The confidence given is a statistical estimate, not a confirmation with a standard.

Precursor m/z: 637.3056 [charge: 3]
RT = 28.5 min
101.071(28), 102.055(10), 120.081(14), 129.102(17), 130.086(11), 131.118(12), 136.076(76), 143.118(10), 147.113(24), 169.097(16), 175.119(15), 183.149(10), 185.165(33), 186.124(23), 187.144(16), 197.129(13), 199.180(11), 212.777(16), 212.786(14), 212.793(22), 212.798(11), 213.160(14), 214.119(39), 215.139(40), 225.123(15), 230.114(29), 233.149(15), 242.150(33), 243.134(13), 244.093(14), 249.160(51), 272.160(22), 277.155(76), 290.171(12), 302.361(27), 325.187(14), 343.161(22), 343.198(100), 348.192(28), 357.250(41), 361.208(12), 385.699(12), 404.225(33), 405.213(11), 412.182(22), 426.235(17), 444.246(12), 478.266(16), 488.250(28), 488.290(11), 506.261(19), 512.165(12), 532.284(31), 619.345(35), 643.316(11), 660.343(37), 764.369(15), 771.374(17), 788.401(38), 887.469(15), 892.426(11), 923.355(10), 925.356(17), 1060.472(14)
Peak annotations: [(101.071, "imm. Q"), (102.055, "imm. E"), (129.102, "y1-H2O"), (130.086, "y1-NH3"), (136.076, "imm. Y"), (147.113, "y1"), (225.123, "b2-NH3"), (242.150, "b2"), (325.187, "b3-H2O"), (343.198, "b3"), (357.250, "y3"), (412.182, "int PAQD"), (426.235, "b4-H2O"), (444.246, "b4"), (488.290, "y4"), (764.369, "y6"), (892.426, "y7")]
Top hit: LQTTPAQDYQM[Oxidation]EMPIK
Reliability: firm
Other possibilities: none in contention
Modified residues: oxidation on M11
Elemental formula: C82H132N20O28S2
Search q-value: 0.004
Observed mass: 1908.895 Da
Stretches of unproven order: L1-Q2, P5-Y9, M11-E12, P14-I15

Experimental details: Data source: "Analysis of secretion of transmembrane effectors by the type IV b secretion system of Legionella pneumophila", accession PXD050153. The sample derives from Legionella pneumophila. The enzyme used for digestion was trypsin. Measured on Q Exactive (HCD).